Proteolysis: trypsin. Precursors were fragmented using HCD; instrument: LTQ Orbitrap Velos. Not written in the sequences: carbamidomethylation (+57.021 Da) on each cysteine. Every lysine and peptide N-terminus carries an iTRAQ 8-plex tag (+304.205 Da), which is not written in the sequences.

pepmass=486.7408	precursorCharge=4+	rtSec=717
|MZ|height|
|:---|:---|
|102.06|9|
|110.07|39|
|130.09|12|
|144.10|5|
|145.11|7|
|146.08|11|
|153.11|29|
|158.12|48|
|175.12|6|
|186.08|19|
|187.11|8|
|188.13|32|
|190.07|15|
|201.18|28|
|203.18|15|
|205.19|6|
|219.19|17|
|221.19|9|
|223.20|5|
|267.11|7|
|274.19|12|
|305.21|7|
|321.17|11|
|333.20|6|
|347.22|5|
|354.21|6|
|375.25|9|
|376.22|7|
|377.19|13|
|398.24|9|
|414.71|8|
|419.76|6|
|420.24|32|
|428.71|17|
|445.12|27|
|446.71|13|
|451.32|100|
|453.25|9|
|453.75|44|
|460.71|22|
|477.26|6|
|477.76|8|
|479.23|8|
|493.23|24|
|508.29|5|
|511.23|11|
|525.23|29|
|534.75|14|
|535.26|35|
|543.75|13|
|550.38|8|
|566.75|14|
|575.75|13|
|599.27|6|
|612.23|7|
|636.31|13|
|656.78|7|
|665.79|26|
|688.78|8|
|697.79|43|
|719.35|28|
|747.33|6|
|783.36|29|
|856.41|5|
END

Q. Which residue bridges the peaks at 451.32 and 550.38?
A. The residue matching the gap of 99.06 is valine (V), residue mass 99.07.

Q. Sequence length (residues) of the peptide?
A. Number of residues: 11.

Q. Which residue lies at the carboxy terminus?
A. Lysine, written K.

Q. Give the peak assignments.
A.
y1 +K	451.32
y2 +V	550.38
y3++ +D	333.20
b1 +D	420.24
b2 +D	535.26
b3 +T	636.31
b4 +M(+15.99)	783.36
b5++ +H	460.71
b6++ +E	525.23
b7++ +T	575.75
b9++ +ED	697.79
b10++ +V	747.33
b4-CH4SO	719.35
b5-CH4SO	856.41
b7-H2O++	566.75
b9-H2O++	688.78
imm E	102.06
imm H	110.07
whole tag	305.21

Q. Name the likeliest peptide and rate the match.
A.
#1 DDTM(+15.99)HETEDVK - 99%